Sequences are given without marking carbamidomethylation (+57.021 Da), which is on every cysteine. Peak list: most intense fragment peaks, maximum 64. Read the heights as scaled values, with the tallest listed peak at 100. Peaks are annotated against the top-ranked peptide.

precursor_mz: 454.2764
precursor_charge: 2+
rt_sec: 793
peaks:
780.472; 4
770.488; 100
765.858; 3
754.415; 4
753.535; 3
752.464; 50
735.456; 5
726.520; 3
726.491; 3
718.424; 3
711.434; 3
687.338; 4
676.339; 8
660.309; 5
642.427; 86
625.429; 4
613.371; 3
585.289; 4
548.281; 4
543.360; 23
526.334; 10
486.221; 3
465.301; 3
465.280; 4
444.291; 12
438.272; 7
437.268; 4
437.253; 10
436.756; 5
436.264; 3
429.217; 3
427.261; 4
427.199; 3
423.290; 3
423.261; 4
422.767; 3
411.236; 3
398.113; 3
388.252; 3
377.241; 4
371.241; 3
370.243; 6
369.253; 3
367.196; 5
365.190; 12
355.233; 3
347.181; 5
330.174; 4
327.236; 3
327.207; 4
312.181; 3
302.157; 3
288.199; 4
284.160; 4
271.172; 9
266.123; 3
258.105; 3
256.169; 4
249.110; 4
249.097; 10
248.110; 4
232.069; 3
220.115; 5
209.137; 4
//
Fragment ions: 288.20: y(2) +LR; 444.29: y(4) +GV; 543.36: y(5) +V; 642.43: y(6) +V; 770.49: y(7) +Q; 266.12: b(2) +HQ; 365.19: b(3) +V; 271.17: y(2)-NH3; 370.24: y(3)-NH3; 427.26: y(4)-NH3; 526.33: y(5)-NH3; 248.11: b(2)-H2O; 249.10: b(2)-NH3; 347.18: b(3)-H2O; 355.23: int VVGV
Proposed sequence: HQVVGVLR (prob. 0.99)
Mods: none
Formula: C40H70N14O10
Theoretical neutral mass: 906.5399 Da
Precursor error: -1.9 ppm
Matched intensity: 55%
Backbone bonds with an ion: 5 of 7
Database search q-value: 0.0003
Order taken from the database: G5-V6, L7-R8

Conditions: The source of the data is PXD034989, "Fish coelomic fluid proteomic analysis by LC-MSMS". Cleaved with trypsin. The instrument in this experiment was timsTOF Pro.